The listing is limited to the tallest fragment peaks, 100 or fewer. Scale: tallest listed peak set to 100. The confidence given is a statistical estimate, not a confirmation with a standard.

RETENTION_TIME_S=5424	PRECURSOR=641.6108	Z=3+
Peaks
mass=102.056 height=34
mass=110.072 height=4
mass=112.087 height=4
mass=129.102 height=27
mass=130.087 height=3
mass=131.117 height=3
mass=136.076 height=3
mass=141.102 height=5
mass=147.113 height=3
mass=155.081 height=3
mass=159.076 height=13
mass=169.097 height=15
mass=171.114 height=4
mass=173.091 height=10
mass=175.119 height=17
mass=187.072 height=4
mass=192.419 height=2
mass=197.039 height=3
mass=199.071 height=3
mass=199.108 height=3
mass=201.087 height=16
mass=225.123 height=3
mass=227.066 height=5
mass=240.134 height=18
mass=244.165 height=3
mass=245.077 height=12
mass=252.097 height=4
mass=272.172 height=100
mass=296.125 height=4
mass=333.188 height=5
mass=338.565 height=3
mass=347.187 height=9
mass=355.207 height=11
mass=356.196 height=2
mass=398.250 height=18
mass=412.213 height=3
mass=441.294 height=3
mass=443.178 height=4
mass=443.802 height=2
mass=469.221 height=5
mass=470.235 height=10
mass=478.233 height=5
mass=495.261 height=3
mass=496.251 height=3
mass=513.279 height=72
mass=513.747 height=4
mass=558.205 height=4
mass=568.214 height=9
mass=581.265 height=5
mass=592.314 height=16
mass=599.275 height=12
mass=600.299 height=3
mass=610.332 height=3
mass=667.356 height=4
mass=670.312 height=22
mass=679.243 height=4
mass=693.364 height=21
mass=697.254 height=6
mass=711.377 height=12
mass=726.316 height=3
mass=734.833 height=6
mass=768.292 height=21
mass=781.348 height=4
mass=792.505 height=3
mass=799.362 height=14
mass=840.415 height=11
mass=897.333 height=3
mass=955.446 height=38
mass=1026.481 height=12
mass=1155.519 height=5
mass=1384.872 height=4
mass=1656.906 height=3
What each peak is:
mz,ion
175.119,y1 +R
272.172,y2 +P
568.214,y4 +DT(+79.97)
697.254,y5 +E
768.292,y6 +A
897.333,y7 +E
398.250,b3 +RIQ
513.279,b4 +D
610.332,b5 +P
711.377,b6 +T
356.196,b6++
840.415,b7 +E
955.446,b8 +D
478.233,b8++
1026.481,b9 +A
513.747,b9++
1155.519,b10 +E
355.207,y3-H3PO4
470.235,y4-H3PO4
599.275,y5-H3PO4
679.243,y5-H2O
670.312,y6-H3PO4
799.362,y7-H3PO4
495.261,b4-H2O
496.251,b4-NH3
592.314,b5-H2O
693.364,b6-H2O
347.187,b6-H2O++
469.221,b8-H2O++
159.076,int DA-CO
171.114,int PT-CO
173.091,int AE-CO
187.072,int DA
199.108,int PT
201.087,int AE
227.066,int ED-H2O
245.077,int ED
443.178,int DPTE
102.056,imm. E
112.087,imm. R-NH3
Peptide call: RIQDPTEDAEAEDT(+79.97)PR, probability 0.99
Elemental formula: C74H120N23O35P
Calculated mass: 1921.8055 Da
Precursor mass error: +2.6 ppm
Backbone bonds with an ion: 12 of 15
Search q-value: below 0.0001
Neutral mass: 1921.811 Da

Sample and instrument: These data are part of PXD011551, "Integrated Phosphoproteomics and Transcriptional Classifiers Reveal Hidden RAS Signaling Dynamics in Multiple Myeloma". The sample was obtained from Homo sapiens. The sample: health: multiple myeloma; strain: AMO-1; extract: phosphopeptide enrichment (Fe3+-IMAC). Proteins were proteolysed with trypsin. The instrument was Q Exactive Plus, and the fragmentation method was HCD.